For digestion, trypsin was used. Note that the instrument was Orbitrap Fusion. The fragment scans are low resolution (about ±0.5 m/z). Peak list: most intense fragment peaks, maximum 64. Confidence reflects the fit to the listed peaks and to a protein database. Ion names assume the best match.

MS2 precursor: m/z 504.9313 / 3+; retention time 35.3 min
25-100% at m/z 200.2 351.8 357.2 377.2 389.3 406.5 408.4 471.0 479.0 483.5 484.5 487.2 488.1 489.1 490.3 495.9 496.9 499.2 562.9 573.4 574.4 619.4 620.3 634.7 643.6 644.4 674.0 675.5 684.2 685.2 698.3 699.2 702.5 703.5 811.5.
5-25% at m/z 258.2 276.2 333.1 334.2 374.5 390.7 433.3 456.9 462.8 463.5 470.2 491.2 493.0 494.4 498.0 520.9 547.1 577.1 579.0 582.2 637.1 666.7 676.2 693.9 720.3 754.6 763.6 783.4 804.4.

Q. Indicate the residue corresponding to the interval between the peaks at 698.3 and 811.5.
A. The match is leucine or isoleucine (L/I): gap 113.2, residue mass 113.1.

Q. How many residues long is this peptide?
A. It contains 13 residues.

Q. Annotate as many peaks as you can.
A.
a2: 200.2
y2: 276.2
y6²⁺: 351.8
b3: 357.2
y3: 389.3
b7²⁺: 406.5
y7²⁺: 408.4
b8²⁺: 471.0
precursor-H2O³⁺: 499.2
b10²⁺: 562.9
y5: 573.4
y5 M+1: 574.4
y10²⁺: 579.0
b11²⁺: 619.4
y11²⁺: 643.6
b12²⁺: 684.2
b6: 698.3
b6 M+1: 699.2
y6: 702.5
y6 M+1: 703.5
b7: 811.5

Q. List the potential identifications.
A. NIEPDELEALLEK [secure]

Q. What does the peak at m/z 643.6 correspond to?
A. Assignment for m/z 643.6: y11²⁺, i.e. the last 11 residues (EPDELEALLEK), charge 2+.

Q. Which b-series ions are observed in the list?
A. b3, b6, b7, b8, b10, b11 and b12.